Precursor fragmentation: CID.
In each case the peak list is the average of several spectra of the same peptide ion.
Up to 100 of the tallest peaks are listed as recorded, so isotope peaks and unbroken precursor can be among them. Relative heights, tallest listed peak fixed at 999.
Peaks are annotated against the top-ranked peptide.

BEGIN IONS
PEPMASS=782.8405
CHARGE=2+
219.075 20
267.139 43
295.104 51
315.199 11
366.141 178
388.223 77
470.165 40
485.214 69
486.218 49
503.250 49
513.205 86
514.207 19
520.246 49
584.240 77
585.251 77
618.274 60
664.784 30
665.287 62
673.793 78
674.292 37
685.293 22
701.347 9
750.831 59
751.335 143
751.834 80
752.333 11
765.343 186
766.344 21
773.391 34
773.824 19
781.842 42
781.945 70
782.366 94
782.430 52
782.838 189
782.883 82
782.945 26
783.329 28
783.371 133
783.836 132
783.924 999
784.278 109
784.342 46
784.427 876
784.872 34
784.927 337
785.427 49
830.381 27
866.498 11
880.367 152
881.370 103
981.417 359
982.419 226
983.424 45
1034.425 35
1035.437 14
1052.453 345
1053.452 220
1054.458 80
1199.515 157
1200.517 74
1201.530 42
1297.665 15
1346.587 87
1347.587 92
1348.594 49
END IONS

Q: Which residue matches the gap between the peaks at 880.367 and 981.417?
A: Here the gap is 101.050, a match for threonine (T) with its residue mass of 101.048.

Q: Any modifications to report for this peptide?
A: Yes, the following: oxidation on M2.

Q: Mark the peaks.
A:
  219.075 b2
  295.104 internal-M[+15.9949]F
  366.141 b3
  388.223 y3
  485.214 a4
  503.250 y4
  513.205 b4
  514.207 b4 isotope
  520.246 b5-64
  584.240 b5
  618.274 y5
  664.784 y11-18^2+
  665.287 y11-17^2+
  673.793 y11^2+
  674.292 y11^2+ isotope
  685.293 b6
  750.831 prec-64^2+
  765.343 y6
  766.344 y6 isotope
  773.824 prec-18^2+
  782.838 prec^2+
  783.329 prec^2+ isotope
  880.367 y7
  881.370 y7 isotope
  981.417 y8
  982.419 y8 isotope
  983.424 y8 2nd isotope
  1034.425 y9-18
  1035.437 y9-18 isotope
  1052.453 y9
  1053.452 y9 isotope
  1054.458 y9 2nd isotope
  1199.515 y10
  1200.517 y10 isotope
  1201.530 y10 2nd isotope
  1346.587 y11
  1347.587 y11 isotope
  1348.594 y11 2nd isotope

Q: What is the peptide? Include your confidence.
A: AM[+15.9949]FFATDFDDNVR - 0.99